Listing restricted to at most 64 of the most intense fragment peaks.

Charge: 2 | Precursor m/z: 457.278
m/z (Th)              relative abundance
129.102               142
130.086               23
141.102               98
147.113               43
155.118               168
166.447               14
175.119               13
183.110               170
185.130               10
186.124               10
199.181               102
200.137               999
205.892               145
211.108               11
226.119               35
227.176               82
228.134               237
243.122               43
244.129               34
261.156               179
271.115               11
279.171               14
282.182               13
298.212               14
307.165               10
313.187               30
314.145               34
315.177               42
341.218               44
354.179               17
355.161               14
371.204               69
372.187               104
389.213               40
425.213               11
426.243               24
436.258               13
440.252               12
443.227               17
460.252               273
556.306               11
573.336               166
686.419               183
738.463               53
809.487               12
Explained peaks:
ion	m/z
y1 +K	147.113
y2 +N	261.156
y3 +Q	389.213
y4 +A	460.252
y5 +I	573.336
y6 +I	686.419
b2 +NI	228.134
b3 +I	341.218
y1-H2O	129.102
y1-NH3	130.086
y2-NH3	244.129
y3-H2O	371.204
y3-NH3	372.187
y4-NH3	443.227
y5-NH3	556.306
b2-NH3	211.108
a2	200.137
internal IA	185.130
internal II-CO	199.181
internal II	227.176
internal IIA	298.212
internal IAQ	313.187
internal AQN	314.145
Call: NIIIAQNK (firm)
Modified residues: none
Explained intensity: 75%
Cleavages seen: 6 of 7
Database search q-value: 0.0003
Taxon: Pyrococcus furiosus

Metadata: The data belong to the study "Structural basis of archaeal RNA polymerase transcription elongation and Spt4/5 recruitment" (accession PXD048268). Species of origin: Pyrococcus furiosus. Sample conditions: material: His-tag affinity eluate from cell lysate; genotype: His-tagged rpoD (RNA polymerase subunit D); treatment: pulldown bait: His-tagged RNA polymerase; time: 12 hours growth; medium: half-strength SME with yeast extract, peptone, pyruvate; setting: 95 °C, anaerobic. Digestion protease: trypsin. Instrument for these spectra: Q Exactive HF.